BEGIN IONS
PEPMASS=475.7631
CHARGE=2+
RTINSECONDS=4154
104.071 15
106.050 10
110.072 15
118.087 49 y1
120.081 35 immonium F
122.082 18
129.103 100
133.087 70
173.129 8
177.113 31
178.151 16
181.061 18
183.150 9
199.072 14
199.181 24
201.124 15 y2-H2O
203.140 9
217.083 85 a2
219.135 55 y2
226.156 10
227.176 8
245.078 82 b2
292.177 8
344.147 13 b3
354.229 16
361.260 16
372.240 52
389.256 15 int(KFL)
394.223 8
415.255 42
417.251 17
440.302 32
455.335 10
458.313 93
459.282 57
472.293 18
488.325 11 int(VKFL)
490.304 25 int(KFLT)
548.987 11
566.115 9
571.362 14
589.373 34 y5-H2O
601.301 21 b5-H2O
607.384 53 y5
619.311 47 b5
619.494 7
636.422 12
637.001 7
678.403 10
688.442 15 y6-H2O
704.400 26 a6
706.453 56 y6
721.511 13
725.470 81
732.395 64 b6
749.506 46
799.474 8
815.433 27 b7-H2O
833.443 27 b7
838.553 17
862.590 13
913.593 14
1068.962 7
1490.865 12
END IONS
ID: DEVKFLTV (99%)
PTMs: none
Calculated monoisotopic mass: 949.5120 Da
Intensity explained: 42%
Bond coverage: 5 of 7
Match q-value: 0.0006
Residues whose order the peaks leave open: D1-E2, K4-F5

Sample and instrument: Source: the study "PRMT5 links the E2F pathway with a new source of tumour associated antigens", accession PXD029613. The sample was sourced from Homo sapiens. Recorded for this sample: strain: HCT116; material: colon cancer cells. The analysis was done without digesting the sample with a protease. Instrument = Orbitrap Fusion Lumos.